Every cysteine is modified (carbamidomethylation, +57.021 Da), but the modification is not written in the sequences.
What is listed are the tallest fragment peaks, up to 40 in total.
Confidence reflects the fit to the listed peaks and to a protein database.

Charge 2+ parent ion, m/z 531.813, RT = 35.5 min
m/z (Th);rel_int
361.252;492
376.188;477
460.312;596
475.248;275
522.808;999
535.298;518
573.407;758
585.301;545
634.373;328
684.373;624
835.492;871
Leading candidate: QVDFLVITK (99%)
Monoisotopic mass: 1061.6121 Da
Intensity explained: 83%
Bond coverage: 4 of 8
Peak labels:
361.252  y3
376.188  internal-DFL
460.312  y4
522.808  precursor-H2O 2+
573.407  y5
585.301  b5-H2O
684.373  b6-H2O
835.492  y7

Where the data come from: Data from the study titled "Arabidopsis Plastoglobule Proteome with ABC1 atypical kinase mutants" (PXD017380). The sample was obtained from Arabidopsis thaliana. The peptides result from digestion with trypsin. The mass spectrometer was Q Exactive.